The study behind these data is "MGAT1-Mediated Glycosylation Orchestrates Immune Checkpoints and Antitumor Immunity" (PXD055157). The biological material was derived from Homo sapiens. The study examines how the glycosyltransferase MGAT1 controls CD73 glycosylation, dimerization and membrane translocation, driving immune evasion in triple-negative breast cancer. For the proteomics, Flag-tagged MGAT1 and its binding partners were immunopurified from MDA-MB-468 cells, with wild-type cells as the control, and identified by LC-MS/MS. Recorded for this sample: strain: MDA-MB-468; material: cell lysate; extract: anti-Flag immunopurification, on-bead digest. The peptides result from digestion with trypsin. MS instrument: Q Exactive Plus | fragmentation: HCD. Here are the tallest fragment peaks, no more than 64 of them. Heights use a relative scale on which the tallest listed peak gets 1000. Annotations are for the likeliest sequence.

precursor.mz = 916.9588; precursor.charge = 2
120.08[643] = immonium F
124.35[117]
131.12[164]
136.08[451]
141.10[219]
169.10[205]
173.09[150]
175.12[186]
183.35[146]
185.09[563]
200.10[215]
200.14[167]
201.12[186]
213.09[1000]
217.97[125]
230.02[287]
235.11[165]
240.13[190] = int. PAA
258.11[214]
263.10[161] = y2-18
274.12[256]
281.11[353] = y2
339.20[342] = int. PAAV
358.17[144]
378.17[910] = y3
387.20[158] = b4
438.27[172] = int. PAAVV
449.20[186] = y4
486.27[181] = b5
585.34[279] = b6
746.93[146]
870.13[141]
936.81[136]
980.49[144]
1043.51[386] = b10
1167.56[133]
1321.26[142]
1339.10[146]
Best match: FPAAVVVEDDLEVAPDF, 0.90
Modifications: none
Chemical formula: C85H125N17O28
Share of listed intensity explained: 40%
Backbone bonds with an ion: 7 of 16
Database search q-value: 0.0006
Protein: Alpha-1,3-mannosyl-glycoprotein 2-beta-N-acetylglucosaminyltransferase (MGAT1, P26572)
Residues: 202-218
Protein's organism: Homo sapiens
Peptide ends: one end was not made by the enzyme